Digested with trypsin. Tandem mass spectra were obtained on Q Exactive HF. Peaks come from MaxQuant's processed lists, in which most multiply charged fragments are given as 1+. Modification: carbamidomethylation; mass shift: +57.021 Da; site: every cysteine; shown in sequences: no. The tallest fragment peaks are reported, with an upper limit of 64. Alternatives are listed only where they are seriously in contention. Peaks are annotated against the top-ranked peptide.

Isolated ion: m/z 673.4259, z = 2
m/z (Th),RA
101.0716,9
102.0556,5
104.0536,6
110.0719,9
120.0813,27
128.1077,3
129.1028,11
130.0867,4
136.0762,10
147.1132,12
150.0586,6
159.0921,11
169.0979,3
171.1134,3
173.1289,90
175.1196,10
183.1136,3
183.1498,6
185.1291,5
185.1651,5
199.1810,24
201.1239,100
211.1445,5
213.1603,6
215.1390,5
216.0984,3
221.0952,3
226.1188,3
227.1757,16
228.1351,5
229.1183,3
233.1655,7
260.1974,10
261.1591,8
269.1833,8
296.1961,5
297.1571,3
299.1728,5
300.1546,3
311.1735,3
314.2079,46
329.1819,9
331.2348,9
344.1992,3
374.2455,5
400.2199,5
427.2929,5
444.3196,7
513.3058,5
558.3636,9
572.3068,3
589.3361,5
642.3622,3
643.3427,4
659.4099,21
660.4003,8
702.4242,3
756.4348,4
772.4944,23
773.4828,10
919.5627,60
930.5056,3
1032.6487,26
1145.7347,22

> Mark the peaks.
147.1132 [y1 +K] | 260.1974 [y2 +L] | 331.2348 [y3 +A] | 444.3196 [y4 +L] | 558.3636 [y5 +N] | 659.4099 [y6 +T] | 772.4944 [y7 +L] | 919.5627 [y8 +F] | 1032.6487 [y9 +L] | 1145.7347 [y10 +L] | 201.1239 [b2 +TV] | 314.2079 [b3 +L] | 427.2929 [b4 +L] | 129.1028 [y1-H2O] | 130.0867 [y1-NH3] | 183.1136 [b2-H2O] | 296.1961 [b3-H2O] | 173.1289 [a2] | 185.1291 [int. LA] | 185.1651 [int. VL-CO] | 199.1810 [int. LL-CO] | 213.1603 [int. VL] | 215.1390 [int. LT] | 216.0984 [int. TN] | 227.1757 [int. LL] | 228.1351 [int. NL] | 233.1655 [int. LF-CO] | 261.1591 [int. LF] | 299.1728 [int. NLA] | 311.1735 [int. LTN-H2O] | 329.1819 [int. LTN] | 374.2455 [int. LLF] | 400.2199 [int. TNLA] | 120.0813 [imm(F)]

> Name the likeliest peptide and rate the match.
TVLLFLTNLALK [0.99]

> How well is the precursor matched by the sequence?
We calculate m/z 673.4263, so the error is -0.6 ppm.